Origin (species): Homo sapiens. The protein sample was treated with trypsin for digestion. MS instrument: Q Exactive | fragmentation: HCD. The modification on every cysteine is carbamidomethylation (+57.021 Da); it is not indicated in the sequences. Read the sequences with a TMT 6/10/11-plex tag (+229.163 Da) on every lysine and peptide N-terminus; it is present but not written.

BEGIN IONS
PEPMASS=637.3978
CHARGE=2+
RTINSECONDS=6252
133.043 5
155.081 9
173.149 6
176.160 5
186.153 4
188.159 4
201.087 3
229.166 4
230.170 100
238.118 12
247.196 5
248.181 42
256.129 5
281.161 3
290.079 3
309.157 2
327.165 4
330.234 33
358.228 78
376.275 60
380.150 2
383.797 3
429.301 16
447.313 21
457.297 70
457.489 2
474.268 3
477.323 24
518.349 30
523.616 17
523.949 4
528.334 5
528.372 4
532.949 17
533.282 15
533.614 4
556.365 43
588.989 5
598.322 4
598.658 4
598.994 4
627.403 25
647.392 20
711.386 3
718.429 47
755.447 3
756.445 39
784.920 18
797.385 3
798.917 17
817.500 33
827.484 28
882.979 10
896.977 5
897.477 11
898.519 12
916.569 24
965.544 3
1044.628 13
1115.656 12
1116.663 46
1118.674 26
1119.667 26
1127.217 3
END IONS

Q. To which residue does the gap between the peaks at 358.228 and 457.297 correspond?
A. The difference is 99.069, which corresponds to valine (V), residue mass 99.068.

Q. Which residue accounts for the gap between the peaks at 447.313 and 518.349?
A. The interval measures 71.036 and matches alanine (A), residue mass 71.037.

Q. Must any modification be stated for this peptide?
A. No, there is none to report.

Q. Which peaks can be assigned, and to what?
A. {"376.275": "y1 +K", "447.313": "y2 +A", "518.349": "y3 +A", "647.392": "y4 +E", "718.429": "y5 +A", "817.500": "y6 +V", "916.569": "y7 +V", "358.228": "b1 +Q", "457.297": "b2 +V", "556.365": "b3 +V", "627.403": "b4 +A", "756.445": "b5 +E", "827.484": "b6 +A", "898.519": "b7 +A", "330.234": "a1", "429.301": "a2", "528.372": "a3", "201.087": "internal-AE", "230.170": "tag ion"}

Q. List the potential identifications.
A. QVVAEAAK, probability 99%

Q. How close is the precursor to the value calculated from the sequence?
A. m/z (calc) = 637.3976; error = +0.2 ppm.